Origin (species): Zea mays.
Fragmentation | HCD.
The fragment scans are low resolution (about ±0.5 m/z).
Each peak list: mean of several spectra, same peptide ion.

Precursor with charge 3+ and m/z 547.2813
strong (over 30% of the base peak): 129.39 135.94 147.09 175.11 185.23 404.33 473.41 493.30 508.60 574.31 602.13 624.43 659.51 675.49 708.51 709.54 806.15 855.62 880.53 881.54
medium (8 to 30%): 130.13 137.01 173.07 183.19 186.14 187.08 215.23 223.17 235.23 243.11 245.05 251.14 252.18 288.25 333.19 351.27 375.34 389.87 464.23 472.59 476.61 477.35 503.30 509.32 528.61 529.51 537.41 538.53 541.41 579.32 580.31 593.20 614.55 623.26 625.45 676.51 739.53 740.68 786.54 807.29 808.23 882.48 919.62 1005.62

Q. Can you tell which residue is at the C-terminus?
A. Arginine, symbol R.

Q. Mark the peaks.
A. 175.11: y1 +R, 375.34: y3 +VT, 503.30: y4 +Q, 574.31: y5 +A, 675.49: y6 +T, 919.62: y8 +PM(+15.99), 508.60: y9^2 +P, 251.14: b2 +HI, 493.30: b4 +LE, 223.17: a2, 624.43: b5 or b11-18^2, 541.41: precursor-18^3, 676.51: y6 iso1

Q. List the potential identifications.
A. HILEMPPM(+15.99)TAQVTR
Probability: 95%

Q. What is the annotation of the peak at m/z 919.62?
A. m/z 919.62 is labelled y8, which refers to the last 8 residues (PMTAQVTR), charge 1+.

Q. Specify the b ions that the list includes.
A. b2 and b4.

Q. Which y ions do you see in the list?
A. y1, y3, y4, y5, y6, y8 and y9.